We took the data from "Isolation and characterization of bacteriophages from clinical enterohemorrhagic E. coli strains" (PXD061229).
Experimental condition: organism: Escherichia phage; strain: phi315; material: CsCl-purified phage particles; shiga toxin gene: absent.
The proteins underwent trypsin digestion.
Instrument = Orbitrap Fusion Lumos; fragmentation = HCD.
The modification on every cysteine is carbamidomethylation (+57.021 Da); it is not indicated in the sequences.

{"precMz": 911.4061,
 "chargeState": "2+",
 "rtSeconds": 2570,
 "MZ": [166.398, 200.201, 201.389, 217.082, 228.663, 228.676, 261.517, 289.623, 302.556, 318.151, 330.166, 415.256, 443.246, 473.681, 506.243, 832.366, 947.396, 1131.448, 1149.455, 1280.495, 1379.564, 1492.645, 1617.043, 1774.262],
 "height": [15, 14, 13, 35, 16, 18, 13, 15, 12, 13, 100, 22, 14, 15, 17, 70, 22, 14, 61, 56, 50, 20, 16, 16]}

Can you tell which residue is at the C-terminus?
K, that is, lysine.

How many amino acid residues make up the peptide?
16 residues.

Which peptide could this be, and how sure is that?
TDLIVMSDDPNDETEK (99%)

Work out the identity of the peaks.
  506.243 y4+
  832.366 y7+
  947.396 y8+
  1149.455 y10+
  1280.495 y11+
  1379.564 y12+
  1492.645 y13+
  217.082 b2+
  330.166 b3+
  443.246 b4+
  1131.448 y10-H2O+
  415.256 a4+
  318.151 internal VMS